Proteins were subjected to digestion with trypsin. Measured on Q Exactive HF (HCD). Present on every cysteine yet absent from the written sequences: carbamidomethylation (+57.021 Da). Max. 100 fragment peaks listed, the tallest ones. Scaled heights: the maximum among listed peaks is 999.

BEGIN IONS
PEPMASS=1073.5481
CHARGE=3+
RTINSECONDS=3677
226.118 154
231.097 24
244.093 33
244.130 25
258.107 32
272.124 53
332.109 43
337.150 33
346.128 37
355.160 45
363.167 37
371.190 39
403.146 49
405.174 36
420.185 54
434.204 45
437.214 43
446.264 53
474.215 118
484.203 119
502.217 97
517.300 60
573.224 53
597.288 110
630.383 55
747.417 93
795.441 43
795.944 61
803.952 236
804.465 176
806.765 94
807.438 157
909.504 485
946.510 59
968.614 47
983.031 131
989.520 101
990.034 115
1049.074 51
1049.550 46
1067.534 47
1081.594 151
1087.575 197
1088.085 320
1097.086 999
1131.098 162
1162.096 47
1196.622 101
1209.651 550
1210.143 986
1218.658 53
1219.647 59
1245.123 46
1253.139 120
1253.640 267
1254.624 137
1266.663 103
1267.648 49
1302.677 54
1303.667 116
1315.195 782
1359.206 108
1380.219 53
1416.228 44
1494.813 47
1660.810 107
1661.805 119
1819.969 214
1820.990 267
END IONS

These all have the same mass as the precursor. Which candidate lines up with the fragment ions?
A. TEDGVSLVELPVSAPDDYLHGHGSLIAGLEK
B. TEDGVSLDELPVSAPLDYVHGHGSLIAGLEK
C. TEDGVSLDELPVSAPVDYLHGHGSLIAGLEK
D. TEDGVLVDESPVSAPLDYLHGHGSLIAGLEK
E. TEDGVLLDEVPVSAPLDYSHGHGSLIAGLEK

The answer is D, TEDGVLVDESPVSAPLDYLHGHGSLIAGLEK. Per candidate, the matched b and y ions number 11 for A, 10 for B, 11 for C, 17 for D and 12 for E.

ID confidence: 99%
Explained peaks: 1088.085 -> y21(2+)+i, 1253.640 -> y24(2+)+i, 1819.969 -> y17, 1087.575 -> y21(2+), 1131.098 -> y22(2+), 1081.594 -> y11, 1253.139 -> y24(2+), 484.203 -> b5-H2O, 597.288 -> b6-H2O, 1359.206 -> y26(2+), 989.520 -> y19(2+), 502.217 -> b5, 517.300 -> y5, 630.383 -> y6, 1302.677 -> y25(2+), 1218.658 -> y12, 446.264 -> y4, 403.146 -> b4, 1067.534 -> p-H2O(3+), 1494.813 -> y14, 346.128 -> b3, 231.097 -> b2